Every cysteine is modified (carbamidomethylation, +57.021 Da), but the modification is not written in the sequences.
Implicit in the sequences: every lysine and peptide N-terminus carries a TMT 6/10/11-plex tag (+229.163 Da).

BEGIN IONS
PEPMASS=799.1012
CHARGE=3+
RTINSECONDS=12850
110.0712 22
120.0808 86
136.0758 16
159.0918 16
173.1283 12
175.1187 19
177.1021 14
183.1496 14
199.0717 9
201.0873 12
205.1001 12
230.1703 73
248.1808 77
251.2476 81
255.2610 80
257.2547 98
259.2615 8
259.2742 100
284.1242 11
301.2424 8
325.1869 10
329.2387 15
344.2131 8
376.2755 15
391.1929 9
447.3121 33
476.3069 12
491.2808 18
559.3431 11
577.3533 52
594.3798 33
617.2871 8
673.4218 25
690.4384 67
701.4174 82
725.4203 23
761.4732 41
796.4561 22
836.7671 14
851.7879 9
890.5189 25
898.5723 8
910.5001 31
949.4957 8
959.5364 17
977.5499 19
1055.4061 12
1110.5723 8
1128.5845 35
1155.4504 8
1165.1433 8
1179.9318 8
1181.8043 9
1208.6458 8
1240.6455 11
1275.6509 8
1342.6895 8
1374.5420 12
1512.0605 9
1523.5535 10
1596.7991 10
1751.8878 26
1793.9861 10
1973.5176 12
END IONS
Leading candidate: NFPIPGESGFPLNAMFAK, high
Modified residues: only the fixed ones | Precursor error: +0.3 ppm | Share of listed intensity explained: 36% | Source protein: Actin related protein 2/3 complex, subunit 3 (MGAL_10B004490, A0A8B6CW29) | Location: 84-101 | Taxon: Mytilus galloprovincialis | Residues whose order the peaks leave open: P3-I4, P5-G9, P11-L12
Interpreted peaks:
ion	m/z
y1	376.2755
y2	447.3121
y3	594.3798
y4	725.4203
y5	796.4561
y6	910.5001
b1	344.2131
b2	491.2808
b4	701.4174
b9	1128.5845
b10	1275.6509
y3-NH3	577.3533
b9-H2O	1110.5723
a4	673.4218
int PGE	284.1242
int PLN	325.1869
Imm-F	120.0808
tag ion	230.1703

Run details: The sample was sourced from Mytilus galloprovincialis. The sample: run type: fraction series; material: gills; mixed conditions: control, solvent control (acetone) and TDCPP 10 µg/L at 7 and 28 days; extract: high pH reversed-phase peptide fraction; fraction: fraction 8. Protein cleavage by trypsin. Instrument | LTQ Orbitrap Elite.